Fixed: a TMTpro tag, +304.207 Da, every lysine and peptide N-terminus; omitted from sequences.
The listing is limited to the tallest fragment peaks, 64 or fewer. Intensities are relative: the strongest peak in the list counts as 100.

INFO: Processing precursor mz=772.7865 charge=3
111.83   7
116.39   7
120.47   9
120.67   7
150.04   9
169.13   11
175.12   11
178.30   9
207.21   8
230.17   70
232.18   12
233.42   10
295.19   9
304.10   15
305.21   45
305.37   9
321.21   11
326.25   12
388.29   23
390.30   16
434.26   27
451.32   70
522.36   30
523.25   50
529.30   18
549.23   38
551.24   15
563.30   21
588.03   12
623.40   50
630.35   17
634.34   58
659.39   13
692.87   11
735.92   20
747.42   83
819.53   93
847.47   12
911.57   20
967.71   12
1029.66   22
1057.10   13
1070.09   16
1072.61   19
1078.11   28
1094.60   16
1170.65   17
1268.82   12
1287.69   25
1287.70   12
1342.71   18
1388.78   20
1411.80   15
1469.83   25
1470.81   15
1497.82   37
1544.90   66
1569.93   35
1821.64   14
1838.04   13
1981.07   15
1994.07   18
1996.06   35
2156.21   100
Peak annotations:
m/z 819.53: y5
m/z 747.42: b4
m/z 451.32: y1
m/z 634.34: b3
m/z 623.40: y3
m/z 305.21: intact tag
m/z 1497.82: b11
m/z 1569.93: y12
m/z 522.36: y2
m/z 434.26: b1
m/z 1469.83: a11
m/z 1287.69: b9
m/z 1029.66: y7
m/z 563.30: b2
m/z 529.30: b7++
m/z 847.47: b13++
m/z 692.87: b10++
Hits:
  EEALPGRTEPIPVTAK [99%]
Modified residues: only the fixed ones | Theoretical neutral mass: 2315.3346 Da | Matched intensity: 42% | Species: Mus musculus | Specificity: one end was not made by the enzyme | Residues the ladder does not order: P5-R7, T8-E9, P12-V13

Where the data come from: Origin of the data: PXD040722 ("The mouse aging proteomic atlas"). organism=Mus musculus. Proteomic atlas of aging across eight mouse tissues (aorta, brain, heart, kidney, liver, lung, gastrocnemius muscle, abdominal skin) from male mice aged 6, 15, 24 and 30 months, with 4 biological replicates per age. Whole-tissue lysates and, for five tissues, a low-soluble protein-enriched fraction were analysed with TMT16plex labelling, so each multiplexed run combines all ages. Experimental condition: strain: C57BL/6J; genotype: wild type; mixed in run: ages 6, 15, 24 and 30 months. The digest was prepared with trypsin. The instrument in this experiment was Orbitrap Fusion Lumos.